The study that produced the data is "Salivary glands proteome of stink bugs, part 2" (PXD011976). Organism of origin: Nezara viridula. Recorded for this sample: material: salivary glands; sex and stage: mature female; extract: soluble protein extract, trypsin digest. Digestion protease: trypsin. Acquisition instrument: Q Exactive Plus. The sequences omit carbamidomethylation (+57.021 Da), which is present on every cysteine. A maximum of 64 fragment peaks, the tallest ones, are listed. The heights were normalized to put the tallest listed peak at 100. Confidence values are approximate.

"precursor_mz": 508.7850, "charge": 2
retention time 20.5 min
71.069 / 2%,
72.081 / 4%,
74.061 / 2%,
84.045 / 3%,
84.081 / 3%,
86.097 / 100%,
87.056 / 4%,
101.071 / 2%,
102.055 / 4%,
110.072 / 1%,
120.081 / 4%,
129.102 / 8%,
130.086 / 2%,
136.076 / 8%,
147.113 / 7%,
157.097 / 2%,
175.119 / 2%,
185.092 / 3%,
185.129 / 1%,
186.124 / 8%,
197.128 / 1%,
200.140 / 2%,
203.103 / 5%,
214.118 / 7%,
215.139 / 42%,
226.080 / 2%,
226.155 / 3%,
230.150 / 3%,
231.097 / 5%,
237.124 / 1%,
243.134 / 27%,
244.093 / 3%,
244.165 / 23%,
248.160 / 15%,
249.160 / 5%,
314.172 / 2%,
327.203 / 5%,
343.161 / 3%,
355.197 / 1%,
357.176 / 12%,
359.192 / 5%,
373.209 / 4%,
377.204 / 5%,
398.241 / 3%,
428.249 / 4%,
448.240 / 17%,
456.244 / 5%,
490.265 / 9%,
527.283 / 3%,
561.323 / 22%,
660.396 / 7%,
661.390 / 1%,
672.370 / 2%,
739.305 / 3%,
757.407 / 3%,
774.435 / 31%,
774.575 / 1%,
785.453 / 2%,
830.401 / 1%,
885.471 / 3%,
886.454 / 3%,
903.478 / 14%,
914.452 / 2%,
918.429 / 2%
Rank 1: IENVIAETK, 0.99
Monoisotopic mass: 1015.5550 Da | Precursor mass error: +0.5 ppm | Share of listed intensity explained: 82% | Cleavages seen: 8 of 8 | Organism: Nezara viridula | Order taken from the database: none
Peak identities: y1 147.11, y2 248.16, y3 377.20, y4 448.24, y5 561.32, y6 660.40, y7 774.44, y8 903.48, b2 243.13, b3 357.18, b4 456.24, y1-H2O 129.10, y1-NH3 130.09, y2-H2O 230.15, y3-H2O 359.19, y7-NH3 757.41, y8-H2O 885.47, y8-NH3 886.45, a2 215.14, a4 428.25, int IA 185.13, int NV-CO 186.12, int ET-CO 203.10, int NV 214.12, int EN-H2O 226.08, int ET 231.10, int EN 244.09, int IAE 314.17, int NVI 327.20, int ENV 343.16, int NVIA 398.24, Imm-V 72.08, Imm-T 74.06, Imm-E-H2O 84.05, Imm-K-NH3 84.08, Imm-L/I 86.10, Imm-N 87.06, Imm-E 102.06